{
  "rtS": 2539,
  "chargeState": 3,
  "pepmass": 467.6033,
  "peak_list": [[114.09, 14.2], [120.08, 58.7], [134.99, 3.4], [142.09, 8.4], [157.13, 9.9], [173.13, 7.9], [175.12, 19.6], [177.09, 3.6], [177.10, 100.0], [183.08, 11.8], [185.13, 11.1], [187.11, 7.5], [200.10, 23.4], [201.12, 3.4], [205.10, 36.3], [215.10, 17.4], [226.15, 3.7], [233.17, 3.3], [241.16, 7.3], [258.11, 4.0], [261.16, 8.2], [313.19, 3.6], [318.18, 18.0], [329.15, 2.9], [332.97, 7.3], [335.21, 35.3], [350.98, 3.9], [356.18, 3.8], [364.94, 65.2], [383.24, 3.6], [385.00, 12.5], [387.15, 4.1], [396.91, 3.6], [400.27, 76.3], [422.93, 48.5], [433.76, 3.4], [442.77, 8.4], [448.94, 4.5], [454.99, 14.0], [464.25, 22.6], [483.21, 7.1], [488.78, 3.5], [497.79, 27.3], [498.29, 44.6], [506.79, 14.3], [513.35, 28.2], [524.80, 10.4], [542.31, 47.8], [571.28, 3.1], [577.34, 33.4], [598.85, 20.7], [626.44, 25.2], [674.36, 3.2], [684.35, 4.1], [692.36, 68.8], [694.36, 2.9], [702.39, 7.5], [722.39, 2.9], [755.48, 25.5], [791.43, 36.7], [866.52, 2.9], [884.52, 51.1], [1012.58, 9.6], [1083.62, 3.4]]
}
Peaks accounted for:
mz,ion
175.12,y1 +R
400.27,y3 +PK
513.35,y4 +L
626.44,y5 +L
755.48,y6 +E
884.52,y7 +E
442.77,y7++
1012.58,y8 +Q
506.79,y8++
1083.62,y9 +A
542.31,y9++
598.85,y10++ +L
205.10,b2 +GF
318.18,b3 +L
383.24,y3-NH3
866.52,y7-H2O
433.76,y7-H2O++
497.79,y8-H2O++
498.29,y8-NH3++
177.10,a2
157.13,int(LA-CO)
185.13,int(LA)
200.10,int(AQ)
226.15,int(PK)
233.17,int(FL-CO)
258.11,int(QE)
261.16,int(FL)
313.19,int(LAQ)
329.15,int(AQE)
387.15,int(QEE)
120.08,immonium F
Peptide call: GFLAQEELLPKR
Assignment confidence: very high, 99%
Modifications: none
Formula: C64H105N17O18
Calculated mass: 1399.7823 Da
Backbone bonds with an ion: 9 of 11
From protein: Merlin (NF2, P35240)
Location: 161-172
Residues the ladder does not order: G1-F2, P10-K11

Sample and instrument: Sample: Homo sapiens. Protease used: trypsin. Fragmentation | HCD.